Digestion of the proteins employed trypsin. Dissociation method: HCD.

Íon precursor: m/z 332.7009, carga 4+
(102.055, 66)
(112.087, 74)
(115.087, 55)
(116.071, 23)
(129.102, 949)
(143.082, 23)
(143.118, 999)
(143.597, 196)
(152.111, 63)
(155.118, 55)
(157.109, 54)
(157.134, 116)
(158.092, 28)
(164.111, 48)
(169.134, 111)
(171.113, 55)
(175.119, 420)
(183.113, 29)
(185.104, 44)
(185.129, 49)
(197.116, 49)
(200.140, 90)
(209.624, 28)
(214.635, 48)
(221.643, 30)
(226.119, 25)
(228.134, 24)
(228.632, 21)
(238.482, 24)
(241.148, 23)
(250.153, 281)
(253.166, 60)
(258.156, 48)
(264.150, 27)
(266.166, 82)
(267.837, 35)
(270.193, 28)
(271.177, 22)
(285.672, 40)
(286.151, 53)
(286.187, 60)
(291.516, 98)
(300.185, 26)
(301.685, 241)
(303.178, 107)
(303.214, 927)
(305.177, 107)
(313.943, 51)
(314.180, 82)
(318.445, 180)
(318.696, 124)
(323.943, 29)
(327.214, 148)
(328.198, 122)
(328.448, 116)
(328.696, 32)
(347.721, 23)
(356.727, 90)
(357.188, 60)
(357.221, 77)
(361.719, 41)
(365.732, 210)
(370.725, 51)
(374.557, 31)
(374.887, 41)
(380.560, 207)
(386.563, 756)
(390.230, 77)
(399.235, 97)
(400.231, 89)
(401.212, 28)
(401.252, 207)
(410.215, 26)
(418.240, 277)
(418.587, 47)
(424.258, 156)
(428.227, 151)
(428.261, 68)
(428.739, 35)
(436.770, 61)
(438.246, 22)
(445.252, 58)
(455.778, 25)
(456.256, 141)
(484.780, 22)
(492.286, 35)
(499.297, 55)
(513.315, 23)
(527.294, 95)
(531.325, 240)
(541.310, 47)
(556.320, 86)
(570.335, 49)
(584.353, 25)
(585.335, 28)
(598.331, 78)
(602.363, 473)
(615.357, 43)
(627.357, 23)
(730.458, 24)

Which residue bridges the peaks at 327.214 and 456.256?
The gap amounts to 129.042; the matching residue is glutamate (E) at residue mass 129.043.

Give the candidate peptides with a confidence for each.
GIREAAKALDKR, near certain, 99%

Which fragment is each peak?
imm(E) 102.055; imm(R-17) 112.087; internal AA-28 115.087; internal AA 143.082; a2 143.118; y2-17(2+) 143.597; y2(2+) 152.111; y1-18 157.109; internal AL-28 157.134; y1-17 158.092; b3(2+) 164.111; b2 171.113; y1 175.119; internal AL 185.129; internal AK 200.140; y3(2+) 209.624; b4(2+) 228.632; internal RE-28 258.156; b5(2+) 264.150; y4(2+) 266.166; y7(3+) 267.837; internal IR 270.193; internal AAK 271.177; internal RE 286.151; y2-17 286.187; y8(3+) 291.516; y5(2+) 301.685; y2 303.214; y11(4+) 318.445; y11(4+) M+1 318.696; b3 327.214; prec-18(4+) 328.198; prec-18(4+) M+1 328.448; prec-18(4+) M+2 328.696; y6-18(2+) 356.727; internal REA 357.188; y6-17(2+) 357.221; y6(2+) 365.732; y10(3+) 386.563; b8-18(2+) 390.230; b8(2+) 399.235; y3-18 400.231; y3-17 401.212; y7(2+) 401.252; y3 418.240; y11(3+) 424.258; internal REAA 428.227; y8-17(2+) 428.261; y8(2+) 436.770; b4-18 438.246; b9(2+) 455.778; b4 456.256; y9-18(2+) 492.286; a5 499.297; y4-18 513.315; b5 527.294; y4 531.325; y10-18(2+) 570.335; y5-18 584.353; y5-17 585.335; b6 598.331; y5 602.363; y6 730.458